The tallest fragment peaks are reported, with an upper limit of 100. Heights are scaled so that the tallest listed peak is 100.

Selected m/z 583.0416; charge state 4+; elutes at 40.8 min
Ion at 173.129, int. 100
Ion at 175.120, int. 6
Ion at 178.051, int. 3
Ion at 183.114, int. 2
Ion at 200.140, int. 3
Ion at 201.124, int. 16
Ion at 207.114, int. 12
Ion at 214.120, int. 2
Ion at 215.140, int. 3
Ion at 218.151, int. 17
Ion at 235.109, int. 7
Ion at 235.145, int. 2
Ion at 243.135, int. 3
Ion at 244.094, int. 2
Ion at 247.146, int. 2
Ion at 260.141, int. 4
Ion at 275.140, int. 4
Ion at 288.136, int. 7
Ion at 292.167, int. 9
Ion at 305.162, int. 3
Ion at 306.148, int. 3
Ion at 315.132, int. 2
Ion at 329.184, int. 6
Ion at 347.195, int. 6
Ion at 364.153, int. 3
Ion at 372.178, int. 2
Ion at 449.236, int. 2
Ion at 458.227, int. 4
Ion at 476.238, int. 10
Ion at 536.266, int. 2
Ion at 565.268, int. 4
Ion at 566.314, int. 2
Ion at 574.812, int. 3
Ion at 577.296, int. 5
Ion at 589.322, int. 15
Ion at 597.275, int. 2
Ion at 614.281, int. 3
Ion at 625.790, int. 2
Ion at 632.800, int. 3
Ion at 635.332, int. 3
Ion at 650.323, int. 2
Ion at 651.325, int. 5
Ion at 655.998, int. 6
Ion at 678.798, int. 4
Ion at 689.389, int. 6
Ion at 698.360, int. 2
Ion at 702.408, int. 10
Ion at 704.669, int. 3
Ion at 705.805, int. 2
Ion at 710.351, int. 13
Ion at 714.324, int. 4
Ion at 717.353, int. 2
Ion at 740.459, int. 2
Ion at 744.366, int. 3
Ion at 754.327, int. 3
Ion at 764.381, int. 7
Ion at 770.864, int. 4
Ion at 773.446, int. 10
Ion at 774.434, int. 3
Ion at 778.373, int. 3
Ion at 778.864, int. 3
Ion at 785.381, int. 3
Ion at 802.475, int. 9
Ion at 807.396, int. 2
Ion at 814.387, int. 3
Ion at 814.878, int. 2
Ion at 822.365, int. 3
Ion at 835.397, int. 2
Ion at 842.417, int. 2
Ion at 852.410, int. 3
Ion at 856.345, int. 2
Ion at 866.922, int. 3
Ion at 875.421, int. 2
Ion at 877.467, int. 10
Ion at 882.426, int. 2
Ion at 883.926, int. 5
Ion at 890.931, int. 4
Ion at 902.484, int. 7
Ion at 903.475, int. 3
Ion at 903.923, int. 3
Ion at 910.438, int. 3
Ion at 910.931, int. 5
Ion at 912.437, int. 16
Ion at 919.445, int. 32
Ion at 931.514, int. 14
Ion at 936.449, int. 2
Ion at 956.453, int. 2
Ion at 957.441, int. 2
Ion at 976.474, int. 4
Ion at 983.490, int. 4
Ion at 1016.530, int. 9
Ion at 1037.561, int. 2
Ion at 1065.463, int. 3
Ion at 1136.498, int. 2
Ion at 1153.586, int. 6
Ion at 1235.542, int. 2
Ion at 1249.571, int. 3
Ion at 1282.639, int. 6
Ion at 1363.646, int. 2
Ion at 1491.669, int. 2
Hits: {"TVYKGPNC[Propionamide]IEHNEALLEEAK": "90%"}
Modified residues: propionamide on C8; Monoisotopic mass: 2328.1420 Da; Mass error: -2.0 ppm; Explained intensity: 59%; Backbone bonds with an ion: 17 of 19; From protein: Receptor-interacting serine/threonine-protein kinase 1 (RIPK1, Q13546); Position in protein: 46-65; Organism: Homo sapiens; Measured neutral mass: 2328.137 Da; Residues the ladder does not order: T1-V2, A19-K20
Fragment matches: y2 +AK (218.151), y3 +E (347.195), y4 +E (476.238), y5 +L (589.322), y6 +L (702.408), y7 +A (773.446), y8 +E (902.484), y9 +N (1016.530), y10 +H (1153.586), y10 2+ (577.296), y11 +E (1282.639), y12 2+ +I (698.360), y13 2+ +C[Propionamide] (785.381), y14 2+ +N (842.417), y15 2+ +P (890.931), y16 2+ +G (919.445), y17 2+ +K (983.490), y17 3+ (655.998), y18 3+ +Y (710.351), b2 +TV (201.124), b13 2+ (778.864), b14 2+ +A (814.387), b18 3+ (704.669), y2-H2O (200.140), y3-H2O (329.184), y4-H2O (458.227), y15-NH3 2+ (882.426), y16-H2O 2+ (910.438), y16-NH3 2+ (910.931), b2-H2O (183.114), a2 (173.129), IE-CO internal (215.140), IE internal (243.135), NE internal (244.094), YK internal (292.167), NEA internal (315.132), LEE internal (372.178)

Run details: The sample analysed here came from Homo sapiens. Sample conditions: strain: HEK293T; material: cells; genotype: overexpression of Flag-tagged human RIPK1; treatment: anti-Flag pull-down of Flag-RIPK1; extract: anti-Flag immunoprecipitate, in-gel tryptic digest. Protein cleavage by trypsin. Fragmentation was carried out by HCD, with Orbitrap Fusion as the instrument.